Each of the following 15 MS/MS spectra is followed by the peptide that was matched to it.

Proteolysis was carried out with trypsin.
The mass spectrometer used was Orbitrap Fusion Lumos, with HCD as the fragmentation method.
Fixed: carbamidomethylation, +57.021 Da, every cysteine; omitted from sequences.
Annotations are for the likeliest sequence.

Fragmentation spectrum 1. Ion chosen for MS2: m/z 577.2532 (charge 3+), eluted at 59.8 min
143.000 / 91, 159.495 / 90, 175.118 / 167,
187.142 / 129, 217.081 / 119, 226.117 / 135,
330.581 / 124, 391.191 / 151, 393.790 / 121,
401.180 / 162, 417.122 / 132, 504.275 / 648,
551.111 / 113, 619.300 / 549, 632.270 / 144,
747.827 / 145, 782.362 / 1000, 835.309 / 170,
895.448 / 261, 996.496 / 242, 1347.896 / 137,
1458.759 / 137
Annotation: 175.118 y1; 391.191 y3; 504.275 y4; 619.300 y5; 782.362 y6; 895.448 y7; 996.496 y8; 417.122 b4; 835.309 b8; 217.081 SE internal
Interpretation: DGEDPGYTLYDLSER - firm, 99%
Elemental formula: C74H108N18O30 | Matched intensity: 69% | Observed mass: 1728.738 Da | Stretches of unproven order: D1-D4, P5-Y7, S13-E14

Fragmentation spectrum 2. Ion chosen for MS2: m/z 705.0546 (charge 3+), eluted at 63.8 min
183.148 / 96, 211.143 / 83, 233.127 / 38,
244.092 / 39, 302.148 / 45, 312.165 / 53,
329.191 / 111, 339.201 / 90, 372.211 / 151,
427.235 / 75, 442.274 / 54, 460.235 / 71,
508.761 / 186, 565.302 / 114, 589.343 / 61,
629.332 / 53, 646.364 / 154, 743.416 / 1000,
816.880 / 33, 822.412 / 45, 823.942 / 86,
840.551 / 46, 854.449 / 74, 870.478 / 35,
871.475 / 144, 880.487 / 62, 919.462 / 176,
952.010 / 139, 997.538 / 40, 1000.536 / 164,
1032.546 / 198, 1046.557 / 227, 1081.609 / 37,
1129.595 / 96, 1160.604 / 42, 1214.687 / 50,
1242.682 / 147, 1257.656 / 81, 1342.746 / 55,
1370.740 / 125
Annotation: 329.191 y3; 442.274 y4; 589.343 y5; 646.364 y6; 743.416 y7; 372.211 y7++; 871.475 y8; 1081.609 y10; 870.478 y15++; 952.010 y16++; 1000.536 y17++; 211.143 b2; 1032.546 b8; 1129.595 b9; 565.302 b9++; 1242.682 b10; 1370.740 b11; 312.165 y3-NH3; 629.332 y6-NH3; 854.449 y8-NH3; 183.148 a2; 1214.687 a10; 1342.746 a11; 302.148 PGF internal; 339.201 PLQ internal
Interpretation: IPYYRPLEPLQPGFLPGR - good, 85%; else IPYYRPELPLQPGFLPGR - speculative, 10%
These differ by one swap of neighbours.
Elemental formula: C102H153N25O24 | Matched intensity: 73% | Observed mass: 2112.142 Da | Stretches of unproven order: Y4-E8, P16-R18

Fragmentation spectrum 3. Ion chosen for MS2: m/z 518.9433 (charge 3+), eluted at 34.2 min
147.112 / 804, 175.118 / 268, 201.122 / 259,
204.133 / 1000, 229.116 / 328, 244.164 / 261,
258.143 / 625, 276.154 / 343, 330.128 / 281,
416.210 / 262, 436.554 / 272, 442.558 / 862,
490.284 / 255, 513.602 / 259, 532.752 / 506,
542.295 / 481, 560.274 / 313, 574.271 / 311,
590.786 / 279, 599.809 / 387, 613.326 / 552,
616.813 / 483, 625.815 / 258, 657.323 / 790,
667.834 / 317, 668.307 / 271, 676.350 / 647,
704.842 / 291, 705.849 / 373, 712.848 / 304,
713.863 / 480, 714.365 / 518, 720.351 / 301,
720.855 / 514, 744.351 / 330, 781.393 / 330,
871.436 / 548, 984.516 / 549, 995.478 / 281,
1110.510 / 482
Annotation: 147.112 y1; 204.133 y2; 416.210 y4; 871.436 y8; 984.516 y9; 542.295 y10++; 599.809 y11++; 657.323 y12++; 713.863 y13++; 676.350 b12++; 667.834 b12-NH3++; 330.128 DDV internal; 714.365 y13++ iso1
Interpretation: KLDDVLNNRAPDGK - firm, 99%
Elemental formula: C65H111N21O23 | Matched intensity: 42% | Observed mass: 1553.808 Da | Stretches of unproven order: N7-A10, P11-D12

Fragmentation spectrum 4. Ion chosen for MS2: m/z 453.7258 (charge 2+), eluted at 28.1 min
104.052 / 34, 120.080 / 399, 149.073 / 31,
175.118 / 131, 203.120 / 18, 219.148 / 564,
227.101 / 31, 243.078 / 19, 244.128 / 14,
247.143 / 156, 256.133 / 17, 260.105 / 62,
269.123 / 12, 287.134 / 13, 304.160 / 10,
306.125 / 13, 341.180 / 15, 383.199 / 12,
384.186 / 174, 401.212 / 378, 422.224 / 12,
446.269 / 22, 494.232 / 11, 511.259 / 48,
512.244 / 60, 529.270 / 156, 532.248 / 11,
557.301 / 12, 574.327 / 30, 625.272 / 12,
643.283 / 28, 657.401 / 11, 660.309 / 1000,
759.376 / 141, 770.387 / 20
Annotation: 175.118 y1; 304.160 y2; 401.212 y3; 529.270 y4; 660.309 y5; 759.376 y6; 247.143 b2; 287.134 y2-NH3; 383.199 y3-H2O; 384.186 y3-NH3; 511.259 y4-H2O; 512.244 y4-NH3; 256.133 y4-H2O++; 643.283 y5-NH3; 219.148 a2; 227.101 PE internal; 260.105 MQ internal; 104.052 imm. M; 120.080 imm. F
Interpretation: FVMQPER - firm, 99%
Elemental formula: C40H63N11O11S | Matched intensity: 93% | Observed mass: 905.437 Da | Stretches of unproven order: none

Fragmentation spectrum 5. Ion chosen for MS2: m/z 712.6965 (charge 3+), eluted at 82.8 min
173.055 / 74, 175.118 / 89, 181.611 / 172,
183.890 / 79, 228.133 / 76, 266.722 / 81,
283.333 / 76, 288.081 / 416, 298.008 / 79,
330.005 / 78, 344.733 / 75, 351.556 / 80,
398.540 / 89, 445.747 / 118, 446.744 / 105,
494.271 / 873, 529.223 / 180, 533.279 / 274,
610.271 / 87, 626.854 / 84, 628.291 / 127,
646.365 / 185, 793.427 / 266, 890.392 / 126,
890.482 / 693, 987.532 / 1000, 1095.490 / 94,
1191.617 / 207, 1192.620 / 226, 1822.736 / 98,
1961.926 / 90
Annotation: 175.118 y1; 533.279 y5; 646.365 y6; 793.427 y7; 890.482 y8; 445.747 y8++; 987.532 y9; 494.271 y9++; 1191.617 y11; 173.055 b2; 288.081 b3; 529.223 b6; 628.291 b7; 228.133 GAV internal; 1192.620 y11 iso1
Interpretation: DGDIGAVFGIGFPPFLGGPFR - firm, 99%
Elemental formula: C103H146N24O26 | Matched intensity: 76% | Observed mass: 2135.068 Da | Stretches of unproven order: D1-G2, I4-A6, F8-I10, G11-F12, G17-F20

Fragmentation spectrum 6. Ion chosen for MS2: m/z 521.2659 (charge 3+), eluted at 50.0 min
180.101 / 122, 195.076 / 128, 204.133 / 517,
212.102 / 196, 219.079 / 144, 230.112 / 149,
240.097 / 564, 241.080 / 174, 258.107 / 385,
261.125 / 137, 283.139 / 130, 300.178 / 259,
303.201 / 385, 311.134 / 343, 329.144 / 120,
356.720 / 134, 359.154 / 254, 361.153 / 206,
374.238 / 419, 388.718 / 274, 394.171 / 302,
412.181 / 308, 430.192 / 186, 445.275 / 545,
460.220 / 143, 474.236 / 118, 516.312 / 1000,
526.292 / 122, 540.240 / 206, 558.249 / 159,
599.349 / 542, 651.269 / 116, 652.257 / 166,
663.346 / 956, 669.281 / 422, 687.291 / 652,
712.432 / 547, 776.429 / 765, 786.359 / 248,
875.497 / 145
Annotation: 204.133 y2; 303.201 y3; 374.238 y4; 445.275 y5; 516.312 y6; 663.346 y7; 776.429 y8; 388.718 y8++; 875.497 y9; 258.107 b2; 329.144 b3; 430.192 b4; 558.249 b5; 687.291 b6; 786.359 b7; 599.349 y7-CH4SO; 712.432 y8-CH4SO; 356.720 y8-CH4SO++; 240.097 b2-H2O; 241.080 b2-NH3; 311.134 b3-H2O; 412.181 b4-H2O; 540.240 b5-H2O; 669.281 b6-H2O; 230.112 a2; 219.079 M(ox)A internal; 261.125 LM(ox) internal; 359.154 TQE internal; 361.153 M(ox)AAA internal
Interpretation: EQATQEVLM(ox)AAAVGK - firm, 99%
Elemental formula: C65H112N18O24S | Matched intensity: 86% | Observed mass: 1560.776 Da | Stretches of unproven order: E1-Q2, G14-K15

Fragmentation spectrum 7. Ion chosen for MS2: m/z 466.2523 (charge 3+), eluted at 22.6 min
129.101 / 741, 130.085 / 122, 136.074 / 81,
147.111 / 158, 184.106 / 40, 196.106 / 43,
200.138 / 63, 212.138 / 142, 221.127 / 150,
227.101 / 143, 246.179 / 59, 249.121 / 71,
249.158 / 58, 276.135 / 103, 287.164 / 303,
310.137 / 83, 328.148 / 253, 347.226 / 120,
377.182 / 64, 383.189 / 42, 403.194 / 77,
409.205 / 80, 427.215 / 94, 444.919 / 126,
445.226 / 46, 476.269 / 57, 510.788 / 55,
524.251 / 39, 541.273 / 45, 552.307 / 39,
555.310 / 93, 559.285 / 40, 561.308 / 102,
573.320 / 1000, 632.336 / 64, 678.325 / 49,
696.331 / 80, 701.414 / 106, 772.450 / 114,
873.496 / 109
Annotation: 147.111 y1; 246.179 y2; 347.226 y3; 476.269 y4; 573.320 y5; 287.164 y5++; 701.414 y6; 772.450 y7; 873.496 y8; 510.788 y9++; 561.308 y10++; 276.135 b2; 377.182 b3; 524.251 b4; 696.331 b6; 129.101 y1-H2O; 130.085 y1-NH3; 555.310 y5-H2O; 552.307 y10-H2O++; 212.138 b2-CH4SO; 632.336 b6-CH4SO; 678.325 b6-H2O; 444.919 precursor-CH4SO+++; 200.138 AK internal; 221.127 TF-CO internal; 227.101 PE internal; 249.121 TF internal; 310.137 PET-H2O internal; 328.148 PET internal; 427.215 PETV internal
Interpretation: M(ox)KTFTAKPETVK - firm, 99%
Elemental formula: C62H105N15O19S | Matched intensity: 90% | Observed mass: 1395.735 Da | Stretches of unproven order: M1-K2

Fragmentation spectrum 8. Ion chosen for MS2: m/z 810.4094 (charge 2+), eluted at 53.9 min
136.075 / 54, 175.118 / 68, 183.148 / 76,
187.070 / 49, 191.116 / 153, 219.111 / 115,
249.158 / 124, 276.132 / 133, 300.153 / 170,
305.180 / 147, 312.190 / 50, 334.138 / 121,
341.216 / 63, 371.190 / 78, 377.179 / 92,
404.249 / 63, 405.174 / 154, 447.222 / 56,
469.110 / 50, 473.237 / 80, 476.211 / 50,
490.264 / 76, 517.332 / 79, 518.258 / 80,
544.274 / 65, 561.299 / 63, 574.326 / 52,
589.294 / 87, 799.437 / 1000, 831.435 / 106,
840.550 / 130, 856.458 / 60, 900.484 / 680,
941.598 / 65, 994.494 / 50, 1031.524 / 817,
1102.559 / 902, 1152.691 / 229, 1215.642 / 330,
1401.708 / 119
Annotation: 175.118 y1; 574.326 y5; 799.437 y7; 900.484 y8; 1031.524 y9; 1102.559 y10; 1215.642 y11; 1401.708 y13; 219.111 b2; 276.132 b3; 405.174 b4; 518.258 b5; 589.294 b6; 191.116 a2; 377.179 a4; 490.264 a5; 561.299 a6; 187.070 GE internal; 300.153 GEL internal; 334.138 FGE internal; 371.190 GELA internal; 447.222 FGEL internal
Interpretation: AFGELAMTPQSQALR - firm, 99%
Elemental formula: C70H114N20O22S | Matched intensity: 78% | Observed mass: 1618.804 Da | Stretches of unproven order: A1-F2, P9-Q10, S11-L14

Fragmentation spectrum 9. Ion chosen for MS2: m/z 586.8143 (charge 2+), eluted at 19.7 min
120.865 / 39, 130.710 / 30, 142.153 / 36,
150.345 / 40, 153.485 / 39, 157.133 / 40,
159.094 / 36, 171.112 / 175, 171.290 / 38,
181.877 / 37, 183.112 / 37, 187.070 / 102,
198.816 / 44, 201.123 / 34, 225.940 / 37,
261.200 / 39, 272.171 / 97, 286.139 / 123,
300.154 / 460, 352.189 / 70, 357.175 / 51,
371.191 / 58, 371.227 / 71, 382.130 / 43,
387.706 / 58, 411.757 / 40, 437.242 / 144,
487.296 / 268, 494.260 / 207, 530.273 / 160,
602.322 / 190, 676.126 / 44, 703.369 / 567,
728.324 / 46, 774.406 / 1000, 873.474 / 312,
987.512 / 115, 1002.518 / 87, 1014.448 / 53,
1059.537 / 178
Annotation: 272.171 y2; 487.296 y4; 602.322 y5; 703.369 y6; 352.189 y6++; 774.406 y7; 387.706 y7++; 873.474 y8; 437.242 y8++; 1002.518 y9; 1059.537 y10; 530.273 y10++; 171.112 b2; 300.154 b3; 187.070 GE internal; 286.139 GEV internal; 357.175 GEVA internal
Interpretation: LGEVATDSKPR - firm, 99%
Elemental formula: C49H85N15O18 | Matched intensity: 77% | Observed mass: 1171.614 Da | Stretches of unproven order: S8-K9, P10-R11

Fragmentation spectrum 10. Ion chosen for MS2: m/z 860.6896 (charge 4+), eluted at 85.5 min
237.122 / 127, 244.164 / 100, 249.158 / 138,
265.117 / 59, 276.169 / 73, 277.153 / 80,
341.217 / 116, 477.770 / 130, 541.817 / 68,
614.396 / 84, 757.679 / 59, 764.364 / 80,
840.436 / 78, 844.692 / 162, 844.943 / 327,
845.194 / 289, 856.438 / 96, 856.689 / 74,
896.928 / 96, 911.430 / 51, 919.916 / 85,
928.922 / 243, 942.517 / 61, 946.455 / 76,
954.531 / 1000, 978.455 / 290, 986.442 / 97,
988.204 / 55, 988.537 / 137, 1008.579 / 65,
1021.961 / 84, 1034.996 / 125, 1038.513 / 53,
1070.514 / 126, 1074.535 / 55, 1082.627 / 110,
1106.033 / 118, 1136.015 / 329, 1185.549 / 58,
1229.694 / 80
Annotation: 614.396 y5; 954.531 y8; 477.770 y8++; 1082.627 y9; 541.817 y9++; 1229.694 y10; 942.517 y25+++; 988.204 y26+++; 928.922 b17++; 978.455 b18++; 1034.996 b19++; 1070.514 b20++; 1106.033 b21++; 919.916 b17-H2O++; 844.692 precursor-CH4SO++++; 856.438 precursor-NH3++++; 276.169 FK internal; 844.943 precursor-CH4SO++++ iso1; 845.194 precursor-CH4SO++++ iso2; 856.689 precursor-NH3++++ iso1; 988.537 y26+++ iso1
Interpretation: GSM(ox)DAHEVNSLREEITAVLAAFKPQDQVVLR - good, 90%
Elemental formula: C148H243N43O49S | Matched intensity: 67% | Observed mass: 3438.729 Da | Stretches of unproven order: G1-A5, E7-A17, P24-D26, Q27-R31

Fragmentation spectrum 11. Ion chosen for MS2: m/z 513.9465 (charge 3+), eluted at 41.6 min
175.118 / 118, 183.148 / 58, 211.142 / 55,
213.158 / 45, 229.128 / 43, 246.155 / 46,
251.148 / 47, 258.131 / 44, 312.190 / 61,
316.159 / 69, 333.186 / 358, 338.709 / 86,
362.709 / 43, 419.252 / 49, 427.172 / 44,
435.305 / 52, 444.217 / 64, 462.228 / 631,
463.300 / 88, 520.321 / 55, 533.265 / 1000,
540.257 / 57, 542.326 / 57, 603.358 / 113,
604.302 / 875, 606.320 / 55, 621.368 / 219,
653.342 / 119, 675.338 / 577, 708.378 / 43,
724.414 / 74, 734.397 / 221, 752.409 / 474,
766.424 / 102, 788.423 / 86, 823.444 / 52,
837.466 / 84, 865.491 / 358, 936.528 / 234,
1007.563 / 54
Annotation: 175.118 y1; 246.155 y2; 333.186 y3; 462.228 y4; 533.265 y5; 604.302 y6; 675.338 y7; 788.423 y8; 213.158 b2; 463.300 b4; 520.321 b5; 621.368 b6; 752.409 b7; 865.491 b8; 936.528 b9; 1007.563 b10; 229.128 y2-NH3; 316.159 y3-NH3; 444.217 y4-H2O; 258.131 y5-H2O++; 603.358 b6-H2O; 734.397 b7-H2O; 435.305 a4; 724.414 a7; 251.148 LH internal; 427.172 HGTM internal
Interpretation: VILHGTMLAAAESAR - firm, 99%
Elemental formula: C66H114N20O20S | Matched intensity: 87% | Observed mass: 1538.818 Da | Stretches of unproven order: V1-I2, L3-H4

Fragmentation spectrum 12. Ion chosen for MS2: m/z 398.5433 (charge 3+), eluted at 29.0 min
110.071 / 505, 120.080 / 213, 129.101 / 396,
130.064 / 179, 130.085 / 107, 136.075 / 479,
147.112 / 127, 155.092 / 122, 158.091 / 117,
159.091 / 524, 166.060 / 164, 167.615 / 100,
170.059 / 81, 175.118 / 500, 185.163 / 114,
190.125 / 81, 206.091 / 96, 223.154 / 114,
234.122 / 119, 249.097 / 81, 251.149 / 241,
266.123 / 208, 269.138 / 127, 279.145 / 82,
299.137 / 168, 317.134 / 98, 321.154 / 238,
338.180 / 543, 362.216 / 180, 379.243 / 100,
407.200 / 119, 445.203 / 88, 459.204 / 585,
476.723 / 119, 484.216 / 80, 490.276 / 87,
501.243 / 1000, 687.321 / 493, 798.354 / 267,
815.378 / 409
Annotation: 175.118 y1; 338.180 y2; 501.243 y3; 687.321 y4; 815.378 y5; 476.723 y6++; 379.243 b3; 190.125 b3++; 158.091 y1-NH3; 321.154 y2-NH3; 484.216 y3-NH3; 798.354 y5-NH3; 362.216 b3-NH3; 490.276 b4-NH3; 223.154 IH-CO internal; 251.149 IH internal; 266.123 HQ internal; 110.071 imm. H; 136.075 imm. Y; 159.091 imm. W
Interpretation: KIHQWYYR - firm, 99%
Elemental formula: C58H80N16O12 | Matched intensity: 67% | Observed mass: 1192.608 Da | Stretches of unproven order: K1-I2

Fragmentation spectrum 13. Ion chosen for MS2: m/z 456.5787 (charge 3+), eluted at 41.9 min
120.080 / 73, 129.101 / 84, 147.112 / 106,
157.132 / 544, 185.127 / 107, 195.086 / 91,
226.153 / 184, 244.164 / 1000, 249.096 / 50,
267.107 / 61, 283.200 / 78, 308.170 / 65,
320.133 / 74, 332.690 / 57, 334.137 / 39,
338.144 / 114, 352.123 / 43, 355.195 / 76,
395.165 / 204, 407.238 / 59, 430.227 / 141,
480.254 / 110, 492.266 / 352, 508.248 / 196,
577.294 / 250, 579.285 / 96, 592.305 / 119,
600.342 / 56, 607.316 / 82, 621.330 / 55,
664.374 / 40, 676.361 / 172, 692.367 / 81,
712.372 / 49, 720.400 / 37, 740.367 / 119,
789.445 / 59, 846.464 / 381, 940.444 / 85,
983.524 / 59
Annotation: 147.112 y1; 244.164 y2; 430.227 y4; 577.294 y5; 676.361 y6; 789.445 y7; 846.464 y8; 983.524 y9; 492.266 y9++; 592.305 y11++; 185.127 b2; 579.285 b6; 692.367 b7; 129.101 y1-H2O; 226.153 y2-H2O; 355.195 y3-H2O; 157.132 a2; 664.374 a7; 195.086 HG internal; 249.096 EH-H2O internal; 267.107 EH internal; 308.170 HGI internal; 320.133 AEH-H2O internal; 334.137 FGE internal; 338.144 AEH internal; 395.165 AEHG internal; 407.238 HGIV internal; 120.080 imm. F
Interpretation: ALAEHGIVFGEPK - firm, 99%
Elemental formula: C63H98N16O18 | Matched intensity: 83% | Observed mass: 1366.714 Da | Stretches of unproven order: A1-L2, A3-E4, G10-E11

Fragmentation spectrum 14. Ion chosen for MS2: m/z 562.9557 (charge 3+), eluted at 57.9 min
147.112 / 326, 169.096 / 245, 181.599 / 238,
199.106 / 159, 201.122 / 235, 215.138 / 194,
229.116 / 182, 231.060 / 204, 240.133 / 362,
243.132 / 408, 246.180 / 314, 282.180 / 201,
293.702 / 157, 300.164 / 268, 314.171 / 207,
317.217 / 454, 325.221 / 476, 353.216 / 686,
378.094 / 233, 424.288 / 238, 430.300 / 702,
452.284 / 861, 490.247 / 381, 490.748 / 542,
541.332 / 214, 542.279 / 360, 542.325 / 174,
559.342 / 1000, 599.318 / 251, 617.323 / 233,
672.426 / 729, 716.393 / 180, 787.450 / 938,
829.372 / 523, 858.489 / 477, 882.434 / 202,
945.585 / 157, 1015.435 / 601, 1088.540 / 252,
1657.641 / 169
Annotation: 147.112 y1; 246.180 y2; 317.217 y3; 430.300 y4; 559.342 y5; 672.426 y6; 787.450 y7; 858.489 y8; 1088.540 y10; 169.096 b2; 240.133 b3; 353.216 b4; 452.284 b5; 599.318 b6; 829.372 b8; 1015.435 b10; 541.332 y5-H2O; 325.221 a4; 424.288 a5; 201.122 DL-CO internal; 215.138 LE-CO internal; 229.116 DL internal; 231.060 DD internal; 243.132 LE internal; 282.180 PAI internal; 314.171 ELA internal; 378.094 M(ox)DD internal
Interpretation: APAIVM(ox)DDADLELAVK - good, 95%
Elemental formula: C73H123N17O26S | Matched intensity: 78% | Observed mass: 1685.845 Da | Stretches of unproven order: A1-P2

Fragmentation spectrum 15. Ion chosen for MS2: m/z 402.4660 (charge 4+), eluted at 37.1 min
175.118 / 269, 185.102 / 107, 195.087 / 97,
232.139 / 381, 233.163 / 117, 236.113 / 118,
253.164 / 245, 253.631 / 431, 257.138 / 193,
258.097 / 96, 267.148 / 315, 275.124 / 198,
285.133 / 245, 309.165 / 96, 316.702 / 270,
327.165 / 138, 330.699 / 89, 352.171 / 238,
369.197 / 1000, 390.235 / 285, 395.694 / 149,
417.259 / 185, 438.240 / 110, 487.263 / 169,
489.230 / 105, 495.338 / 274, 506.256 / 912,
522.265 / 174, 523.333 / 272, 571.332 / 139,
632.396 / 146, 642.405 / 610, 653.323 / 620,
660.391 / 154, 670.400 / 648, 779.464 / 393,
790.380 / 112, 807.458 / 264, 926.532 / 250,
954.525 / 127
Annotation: 175.118 y1; 232.139 y2; 369.197 y3; 185.102 y3++; 506.256 y4; 253.631 y4++; 653.323 y5; 327.165 y5++; 790.380 y6; 395.694 y6++; 522.265 y9++; 438.240 y11+++; 487.263 y12+++; 954.525 b8; 352.171 y3-NH3; 489.230 y4-NH3; 267.148 a2; 926.532 a8; 195.087 HG internal; 257.138 HF-CO internal; 275.124 HH internal; 285.133 HF internal; 417.259 FLR internal
Interpretation: FFLRPGVHFHHGR - firm, 99%
Elemental formula: C77H107N25O14 | Matched intensity: 61% | Observed mass: 1605.835 Da | Stretches of unproven order: L3-R4, P5-V7